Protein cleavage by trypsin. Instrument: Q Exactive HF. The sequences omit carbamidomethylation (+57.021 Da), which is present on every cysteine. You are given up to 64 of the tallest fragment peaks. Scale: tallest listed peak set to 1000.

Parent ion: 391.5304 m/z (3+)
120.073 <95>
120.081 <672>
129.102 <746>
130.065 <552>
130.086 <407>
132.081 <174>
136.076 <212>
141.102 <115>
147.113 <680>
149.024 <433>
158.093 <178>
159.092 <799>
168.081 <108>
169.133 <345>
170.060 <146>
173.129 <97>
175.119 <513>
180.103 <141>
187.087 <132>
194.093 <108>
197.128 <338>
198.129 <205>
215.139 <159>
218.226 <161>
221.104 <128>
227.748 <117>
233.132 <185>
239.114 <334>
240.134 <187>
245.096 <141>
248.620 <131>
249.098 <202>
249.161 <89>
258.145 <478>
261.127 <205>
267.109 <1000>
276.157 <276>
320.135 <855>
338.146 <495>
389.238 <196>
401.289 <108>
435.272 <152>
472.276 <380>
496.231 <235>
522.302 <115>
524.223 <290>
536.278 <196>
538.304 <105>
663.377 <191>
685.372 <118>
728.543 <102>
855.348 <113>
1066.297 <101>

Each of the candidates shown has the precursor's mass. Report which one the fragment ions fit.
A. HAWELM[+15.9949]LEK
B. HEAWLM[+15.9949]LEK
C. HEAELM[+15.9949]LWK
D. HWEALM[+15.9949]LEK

Final answer: B, HEAWLM[+15.9949]LEK. b and y ion matches: 5 for A, 7 for B, 3 for C and 5 for D.

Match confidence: very strong, 99%
Annotation: 129.102 [y1-H2O]; 130.086 [y1-NH3]; 147.113 [y1]; 159.092 [imm(W)]; 233.132 [internal LM[+15.9949]-CO]; 239.114 [a2]; 249.098 [b2-H2O]; 258.145 [y2-H2O]; 261.127 [internal LM[+15.9949]]; 267.109 [b2]; 276.157 [y2]; 320.135 [b3-H2O]; 338.146 [b3]; 389.238 [y3]; 472.276 [y4-CH4SO]; 496.231 [a4]; 524.223 [b4]; 536.278 [y4]